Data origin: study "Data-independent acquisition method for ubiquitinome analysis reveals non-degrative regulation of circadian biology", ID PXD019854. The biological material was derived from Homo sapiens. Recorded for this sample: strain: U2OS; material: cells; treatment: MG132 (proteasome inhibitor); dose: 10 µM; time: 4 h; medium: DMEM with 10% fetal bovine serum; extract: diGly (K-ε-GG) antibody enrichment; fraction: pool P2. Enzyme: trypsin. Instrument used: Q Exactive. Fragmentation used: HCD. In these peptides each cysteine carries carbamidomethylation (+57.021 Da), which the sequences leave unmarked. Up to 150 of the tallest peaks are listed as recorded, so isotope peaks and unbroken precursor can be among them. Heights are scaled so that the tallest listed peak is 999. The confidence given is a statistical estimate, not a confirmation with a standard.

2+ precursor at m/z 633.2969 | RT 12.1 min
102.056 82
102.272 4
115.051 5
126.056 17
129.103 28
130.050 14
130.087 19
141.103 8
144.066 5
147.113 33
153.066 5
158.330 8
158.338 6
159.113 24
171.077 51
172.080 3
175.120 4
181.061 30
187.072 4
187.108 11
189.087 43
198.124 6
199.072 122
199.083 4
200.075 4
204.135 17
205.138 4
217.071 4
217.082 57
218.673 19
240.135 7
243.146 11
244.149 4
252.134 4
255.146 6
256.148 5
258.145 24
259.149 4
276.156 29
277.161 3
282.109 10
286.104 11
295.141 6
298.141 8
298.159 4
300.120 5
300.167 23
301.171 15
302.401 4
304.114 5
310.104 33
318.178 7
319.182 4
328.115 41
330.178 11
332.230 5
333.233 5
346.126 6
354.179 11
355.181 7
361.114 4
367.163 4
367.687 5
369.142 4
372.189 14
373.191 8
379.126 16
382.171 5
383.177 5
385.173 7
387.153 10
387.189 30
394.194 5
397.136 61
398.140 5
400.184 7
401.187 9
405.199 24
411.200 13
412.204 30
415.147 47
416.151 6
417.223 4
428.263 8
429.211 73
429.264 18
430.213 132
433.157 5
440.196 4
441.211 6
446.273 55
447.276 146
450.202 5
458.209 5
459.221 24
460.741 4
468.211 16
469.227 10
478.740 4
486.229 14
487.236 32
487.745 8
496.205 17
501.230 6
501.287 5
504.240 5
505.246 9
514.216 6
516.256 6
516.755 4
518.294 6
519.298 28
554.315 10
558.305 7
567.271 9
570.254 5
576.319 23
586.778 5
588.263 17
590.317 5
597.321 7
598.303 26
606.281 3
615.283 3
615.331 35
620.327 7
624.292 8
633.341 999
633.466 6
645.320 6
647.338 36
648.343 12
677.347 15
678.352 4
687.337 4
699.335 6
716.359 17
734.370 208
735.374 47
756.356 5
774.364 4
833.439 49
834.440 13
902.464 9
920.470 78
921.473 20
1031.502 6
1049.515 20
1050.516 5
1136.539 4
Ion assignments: 147.113 y1 +K, 276.156 y2 +E, 405.199 y3 +E, 647.338 y4 +K(+114.04), 734.370 y5 +S, 367.687 y5^2, 833.439 y6 +V, 417.223 y6^2, 920.470 y7 +S, 460.741 y7^2, 1049.515 y8 +E, 1136.539 y9 +S, 217.082 b2 +ES, 346.126 b3 +E, 433.157 b4 +S, 129.103 y1-18, 130.087 y1-17, 258.145 y2-18, 387.189 y3-18, 716.359 y5-18, 902.464 y7-18, 1031.502 y8-18, 516.256 y8-18^2, 199.072 b2-18, 328.115 b3-18, 415.147 b4-18, 514.216 b5-18, 102.056 a1, 189.087 a2, 624.292 prec-18^2, 159.113 int(SV-28), 187.108 int(SV), 286.104 int(SES-18), 304.114 int(SES), 330.178 int(SK(+114.04)), 354.179 int(K(+114.04)E-18), 372.189 int(K(+114.04)E), 441.211 int(SK(+114.04)E-18), 459.221 int(SK(+114.04)E), 501.230 int(K(+114.04)EE), 588.263 int(SK(+114.04)EE), 200.075 b2-18 13C, 259.149 y2-18 13C, 277.161 y2 13C, 373.191 int(K(+114.04)E) 13C, 416.151 b4-18 13C, 516.755 y8-18^2 13C, 648.343 y4 13C, 735.374 y5 13C, 834.440 y6 13C, 921.473 y7 13C, 1050.516 y8 13C
Candidates:
1) ESESVSK(+114.04)EEK (confidence 0.99)
PTMs: a diglycine remnant of ubiquitin on K7 | Calculated mass: 1264.5783 Da | Intensity explained: 36% | Protein match: Protein ecdysoneless homolog (ECD, O95905) | Observed mass: 1264.579 Da